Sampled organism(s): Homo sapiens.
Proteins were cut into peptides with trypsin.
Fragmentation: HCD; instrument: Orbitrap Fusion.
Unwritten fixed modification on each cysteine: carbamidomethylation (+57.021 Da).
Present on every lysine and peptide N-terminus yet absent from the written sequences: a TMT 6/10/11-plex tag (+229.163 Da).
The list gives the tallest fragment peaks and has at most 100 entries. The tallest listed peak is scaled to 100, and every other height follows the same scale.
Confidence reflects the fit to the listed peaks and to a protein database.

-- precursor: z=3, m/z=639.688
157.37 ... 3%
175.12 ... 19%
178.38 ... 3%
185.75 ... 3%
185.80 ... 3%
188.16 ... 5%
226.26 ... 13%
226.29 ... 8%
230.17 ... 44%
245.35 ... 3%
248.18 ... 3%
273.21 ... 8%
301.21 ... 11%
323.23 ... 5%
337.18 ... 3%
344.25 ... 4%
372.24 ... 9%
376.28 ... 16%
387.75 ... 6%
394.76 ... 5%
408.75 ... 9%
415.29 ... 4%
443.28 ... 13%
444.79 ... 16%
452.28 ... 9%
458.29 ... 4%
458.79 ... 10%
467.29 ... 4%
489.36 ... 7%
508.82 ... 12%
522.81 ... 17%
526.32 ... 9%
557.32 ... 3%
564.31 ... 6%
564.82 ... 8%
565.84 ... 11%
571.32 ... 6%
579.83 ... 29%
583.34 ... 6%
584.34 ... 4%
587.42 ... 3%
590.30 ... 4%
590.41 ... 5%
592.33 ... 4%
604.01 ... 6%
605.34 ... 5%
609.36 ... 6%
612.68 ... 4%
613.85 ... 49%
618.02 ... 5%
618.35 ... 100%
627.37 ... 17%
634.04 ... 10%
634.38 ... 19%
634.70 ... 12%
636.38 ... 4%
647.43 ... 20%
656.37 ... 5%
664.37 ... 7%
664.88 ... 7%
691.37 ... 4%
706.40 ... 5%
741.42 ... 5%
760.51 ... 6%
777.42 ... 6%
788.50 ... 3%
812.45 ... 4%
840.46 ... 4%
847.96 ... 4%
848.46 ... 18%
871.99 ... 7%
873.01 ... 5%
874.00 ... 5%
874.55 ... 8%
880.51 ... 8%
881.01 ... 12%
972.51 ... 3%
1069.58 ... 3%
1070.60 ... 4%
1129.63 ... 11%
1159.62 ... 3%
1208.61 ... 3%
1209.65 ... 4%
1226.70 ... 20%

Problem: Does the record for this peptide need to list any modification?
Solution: Yes, record oxidation on M4.

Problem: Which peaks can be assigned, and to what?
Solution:
175.12,y1
230.17,whole tag
273.21,a1
301.21,b1
323.23,y3^2+
344.25,a2
372.24,b2
387.75,y4^2+
415.29,a3
443.28,b3
452.28,y5^2+
526.32,b4-CH4SO
605.34,y8-NH3^2+
613.85,y8^2+
618.35,precursor-CH4SO^3+
627.37,b5-CH4SO
664.37,y9^2+
691.37,b5
1129.63,y7
1226.70,y8

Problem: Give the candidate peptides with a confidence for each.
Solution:
1. AAAM[+15.9949]TPPEEELKR	0.99